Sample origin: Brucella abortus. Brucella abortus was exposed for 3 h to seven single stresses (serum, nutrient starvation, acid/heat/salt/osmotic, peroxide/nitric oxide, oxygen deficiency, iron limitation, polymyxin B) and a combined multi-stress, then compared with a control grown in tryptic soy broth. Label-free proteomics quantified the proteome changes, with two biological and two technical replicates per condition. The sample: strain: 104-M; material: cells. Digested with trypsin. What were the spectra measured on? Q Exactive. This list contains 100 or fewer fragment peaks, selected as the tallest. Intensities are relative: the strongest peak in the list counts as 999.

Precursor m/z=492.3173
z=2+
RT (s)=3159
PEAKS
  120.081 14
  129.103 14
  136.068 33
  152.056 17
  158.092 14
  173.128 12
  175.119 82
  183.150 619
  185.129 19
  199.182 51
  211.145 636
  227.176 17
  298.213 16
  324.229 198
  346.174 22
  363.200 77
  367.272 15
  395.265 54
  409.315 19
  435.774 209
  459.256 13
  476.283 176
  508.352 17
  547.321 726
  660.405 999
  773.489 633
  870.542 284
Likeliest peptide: IPLIAITSR (0.99)
PTMs: none
Chemical formula: C45H82N12O12
Theoretical neutral mass: 982.6175 Da
Mass error: +2.6 ppm
Explained intensity: 98%
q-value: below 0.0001
Source protein: Sugar isomerase, KpsF/GutQ (BruAb2_0073, Q57A10)
Residues: 132-140
Taxon: Brucella abortus
Annotation:
158.092,y1-17
175.119,y1
183.150,a2
185.129,int IA
199.182,int LI-28
211.145,b2
227.176,int LI
298.213,int LIA
324.229,b3
346.174,y3-17
363.200,y3
395.265,int PLIA
435.774,y8^2
459.256,y4-17
476.283,y4
508.352,b5
547.321,y5
660.405,y6
773.489,y7
870.542,y8